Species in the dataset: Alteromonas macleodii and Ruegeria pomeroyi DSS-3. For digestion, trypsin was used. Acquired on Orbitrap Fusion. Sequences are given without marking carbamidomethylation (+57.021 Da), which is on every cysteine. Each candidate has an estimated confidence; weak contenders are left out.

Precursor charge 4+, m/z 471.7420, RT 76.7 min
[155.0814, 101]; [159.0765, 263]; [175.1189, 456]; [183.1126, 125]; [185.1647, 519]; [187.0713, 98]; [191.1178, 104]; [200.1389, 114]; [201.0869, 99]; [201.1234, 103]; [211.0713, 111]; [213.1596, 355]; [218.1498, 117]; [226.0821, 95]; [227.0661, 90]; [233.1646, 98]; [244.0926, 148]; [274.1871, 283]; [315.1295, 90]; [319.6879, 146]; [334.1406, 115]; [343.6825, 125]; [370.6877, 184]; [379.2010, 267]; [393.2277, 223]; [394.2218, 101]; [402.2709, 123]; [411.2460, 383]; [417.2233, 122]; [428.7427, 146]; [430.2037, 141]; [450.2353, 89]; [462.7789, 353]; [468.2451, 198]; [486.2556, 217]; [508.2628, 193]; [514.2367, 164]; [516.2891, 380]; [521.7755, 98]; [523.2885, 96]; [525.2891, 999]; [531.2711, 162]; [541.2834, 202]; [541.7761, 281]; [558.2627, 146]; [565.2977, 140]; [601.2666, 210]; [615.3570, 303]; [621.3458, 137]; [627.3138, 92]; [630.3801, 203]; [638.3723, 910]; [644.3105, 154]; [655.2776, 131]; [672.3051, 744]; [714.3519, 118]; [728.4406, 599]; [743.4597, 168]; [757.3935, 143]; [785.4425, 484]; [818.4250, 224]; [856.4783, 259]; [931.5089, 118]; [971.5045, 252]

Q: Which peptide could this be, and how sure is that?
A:
1. ASDRQNLQDAFLNHVR 99%

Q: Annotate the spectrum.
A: y4 (525.2891), y5 (638.3723), b6 (672.3051), y6 (785.4425), y1 (175.1189), y3 (411.2460), y2 (274.1871), y9-NH3++ (541.7761), b2 (159.0765), y7 (856.4783), y8 (971.5045), y6++ (393.2277), y8++ (486.2556), y9-H2O++ (541.2834), y4-NH3 (508.2628), internal DRQN (514.2367), a6 (644.3105), internal QD (244.0926), y7++ (428.7427), b5 (558.2627), y5++ (319.6879), b4 (430.2037), y5-NH3 (621.3458), b6-NH3 (655.2776), internal DAF (334.1406), y3-NH3 (394.2218), internal DA (187.0713), internal QDA (315.1295)

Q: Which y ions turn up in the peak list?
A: y1, y2, y3, y4, y5, y6, y7 and y8.